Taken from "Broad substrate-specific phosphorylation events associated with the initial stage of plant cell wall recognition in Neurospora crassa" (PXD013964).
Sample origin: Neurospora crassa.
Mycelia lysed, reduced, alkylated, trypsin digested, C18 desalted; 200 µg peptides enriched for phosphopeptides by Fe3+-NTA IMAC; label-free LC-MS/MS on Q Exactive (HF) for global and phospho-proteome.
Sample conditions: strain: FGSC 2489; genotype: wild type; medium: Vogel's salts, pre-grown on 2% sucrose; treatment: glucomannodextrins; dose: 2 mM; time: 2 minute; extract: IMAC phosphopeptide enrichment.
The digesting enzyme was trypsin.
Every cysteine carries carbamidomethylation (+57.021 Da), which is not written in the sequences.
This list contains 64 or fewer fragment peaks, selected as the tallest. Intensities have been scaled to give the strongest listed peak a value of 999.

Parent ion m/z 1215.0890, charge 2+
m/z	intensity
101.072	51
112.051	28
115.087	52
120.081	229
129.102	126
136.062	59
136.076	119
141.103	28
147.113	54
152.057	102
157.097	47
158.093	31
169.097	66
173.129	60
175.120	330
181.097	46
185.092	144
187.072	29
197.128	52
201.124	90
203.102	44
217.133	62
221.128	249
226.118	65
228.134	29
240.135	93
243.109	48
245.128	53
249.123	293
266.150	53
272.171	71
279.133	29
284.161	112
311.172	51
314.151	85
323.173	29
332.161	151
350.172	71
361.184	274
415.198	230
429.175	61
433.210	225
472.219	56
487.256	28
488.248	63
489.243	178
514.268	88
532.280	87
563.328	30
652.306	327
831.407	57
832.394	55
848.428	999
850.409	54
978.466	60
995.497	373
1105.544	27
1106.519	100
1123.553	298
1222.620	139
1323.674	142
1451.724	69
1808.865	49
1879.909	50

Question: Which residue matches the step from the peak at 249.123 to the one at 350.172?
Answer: Measured gap 101.049 versus residue mass 101.048: a match to threonine (T).

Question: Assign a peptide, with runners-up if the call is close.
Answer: TFTTVADNQQTVQFPVYQGER
Match probability: 0.99

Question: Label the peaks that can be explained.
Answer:
y1: 175.120
y3: 361.184
y4: 489.243
y5: 652.306
y7: 848.428
y8: 995.497
y9: 1123.553
y10: 1222.620
y11: 1323.674
y12: 1451.724
y15: 1808.865
y16: 1879.909
b2: 249.123
b3: 350.172
b8: 850.409
b9: 978.466
b10: 1106.519
y1-NH3: 158.093
y4-NH3: 472.219
y7-NH3: 831.407
y9-H2O: 1105.544
b3-H2O: 332.161
b4-H2O: 433.210
b5-H2O: 532.280
b8-H2O: 832.394
a2: 221.128
internal TV-CO: 173.129
internal TT-H2O: 185.092
internal AD: 187.072
internal PV: 197.128
internal TV: 201.124
internal TT: 203.102
internal FP-CO: 217.133
internal VQ: 228.134
internal NQ: 243.109
internal FP: 245.128
internal ADNQ: 429.175
internal PVYQ: 488.248
Q immonium: 101.072
F immonium: 120.081
Y immonium: 136.076

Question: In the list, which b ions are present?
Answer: b2, b3, b8, b9 and b10.